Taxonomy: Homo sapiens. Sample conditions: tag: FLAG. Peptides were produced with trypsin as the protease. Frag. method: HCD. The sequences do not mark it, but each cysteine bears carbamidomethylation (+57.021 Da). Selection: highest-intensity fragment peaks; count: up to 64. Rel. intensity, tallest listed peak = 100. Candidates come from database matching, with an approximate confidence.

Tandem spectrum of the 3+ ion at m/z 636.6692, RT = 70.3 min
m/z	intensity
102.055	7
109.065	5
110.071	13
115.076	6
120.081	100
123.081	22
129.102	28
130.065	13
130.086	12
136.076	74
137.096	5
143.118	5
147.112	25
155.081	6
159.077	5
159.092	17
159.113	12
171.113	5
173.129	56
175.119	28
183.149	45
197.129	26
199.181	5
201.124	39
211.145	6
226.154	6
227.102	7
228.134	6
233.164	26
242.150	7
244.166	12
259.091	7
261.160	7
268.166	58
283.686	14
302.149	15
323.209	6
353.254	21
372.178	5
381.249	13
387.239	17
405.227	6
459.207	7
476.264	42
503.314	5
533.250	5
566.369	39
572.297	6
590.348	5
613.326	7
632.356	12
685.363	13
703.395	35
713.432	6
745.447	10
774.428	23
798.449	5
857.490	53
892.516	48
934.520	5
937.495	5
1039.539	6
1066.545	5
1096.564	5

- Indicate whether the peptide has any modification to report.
  No, none to report.

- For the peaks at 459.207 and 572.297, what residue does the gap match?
  Observed 113.090, residue mass 113.084, matched to leucine or isoleucine (L/I).

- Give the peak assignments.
  175.119 is y1, 405.227 is y3, 476.264 is y4, 703.395 is y6, 774.428 is y7, 937.495 is y8, 201.124 is b2, 459.207 is b4, 572.297 is b5, 173.129 is a2, 372.178 is int. LEE, 102.055 is E immonium, 136.076 is Y immonium

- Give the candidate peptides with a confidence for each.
  SLEELQIGTYANIAMVR - 99%

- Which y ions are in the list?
  y1, y3, y4, y6, y7 and y8.

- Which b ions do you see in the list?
  b2, b4 and b5.

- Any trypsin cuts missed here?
  None present.

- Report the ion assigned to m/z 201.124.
  Ion: b2. m/z: 201.124. Corresponds to the first 2 residues (SL), charge 1+.